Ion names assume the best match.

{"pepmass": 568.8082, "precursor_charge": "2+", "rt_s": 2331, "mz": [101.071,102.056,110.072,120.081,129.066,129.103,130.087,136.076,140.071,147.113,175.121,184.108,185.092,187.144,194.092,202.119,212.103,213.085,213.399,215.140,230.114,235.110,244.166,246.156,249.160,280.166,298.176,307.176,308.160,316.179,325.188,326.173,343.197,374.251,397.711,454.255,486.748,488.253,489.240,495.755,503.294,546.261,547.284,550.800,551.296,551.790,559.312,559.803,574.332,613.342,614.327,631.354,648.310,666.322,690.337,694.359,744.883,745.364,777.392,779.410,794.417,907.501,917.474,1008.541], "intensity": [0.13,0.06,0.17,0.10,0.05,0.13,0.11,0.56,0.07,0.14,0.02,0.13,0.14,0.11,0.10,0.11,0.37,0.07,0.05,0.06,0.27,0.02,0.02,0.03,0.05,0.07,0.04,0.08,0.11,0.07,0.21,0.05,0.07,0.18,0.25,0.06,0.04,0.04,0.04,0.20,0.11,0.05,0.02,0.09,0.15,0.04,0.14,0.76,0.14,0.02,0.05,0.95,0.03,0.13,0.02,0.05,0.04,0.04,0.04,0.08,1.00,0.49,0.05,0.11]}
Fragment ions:
* 147.113 = y1+
* 374.251 = y3+
* 503.294 = y4+
* 574.332 = y5+
* 631.354 = y6+
* 316.179 = y6++
* 794.417 = y7+
* 397.711 = y7++
* 907.501 = y8+
* 454.255 = y8++
* 1008.541 = y9+
* 230.114 = b2+
* 343.197 = b3+
* 495.755 = b9++
* 129.103 = y1-H2O+
* 130.087 = y1-NH3+
* 613.342 = y6-H2O+
* 614.327 = y6-NH3+
* 307.176 = y6-H2O++
* 777.392 = y7-NH3+
* 212.103 = b2-H2O+
* 213.085 = b2-NH3+
* 325.188 = b3-H2O+
* 326.173 = b3-NH3+
* 488.253 = b4-H2O+
* 489.240 = b4-NH3+
* 546.261 = b5-NH3+
* 486.748 = b9-H2O++
* 101.071 = a1+
* 202.119 = a2+
* 559.803 = parent-H2O++
* 129.066 = int GA
* 187.144 = int TI-CO
* 215.140 = int TI
* 102.056 = imm E
* 136.076 = imm Y
Rank 1: QTIYGAEARK (0.99)
Calculated mass: 1135.5986 Da
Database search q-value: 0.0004
From protein: Succinate dehydrogenase [ubiquinone] flavoprotein subunit, mitochondrial (Sdha, Q8K2B3)
Observed mass: 1135.602 Da
Cleavage: one end was not made by the enzyme
Stretches of unproven order: A8-R9

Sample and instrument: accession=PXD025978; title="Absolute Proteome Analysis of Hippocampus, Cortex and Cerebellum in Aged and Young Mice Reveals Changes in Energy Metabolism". This sample is of Mus musculus origin. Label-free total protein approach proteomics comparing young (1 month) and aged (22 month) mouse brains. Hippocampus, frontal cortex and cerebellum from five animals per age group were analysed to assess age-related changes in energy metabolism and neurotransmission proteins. Conditions of this sample: strain: C57BL/10J; extract: SDS lysate, MED FASP LysC and trypsin digest. The enzyme used for digestion was trypsin. Setup: Q Exactive HF, HCD.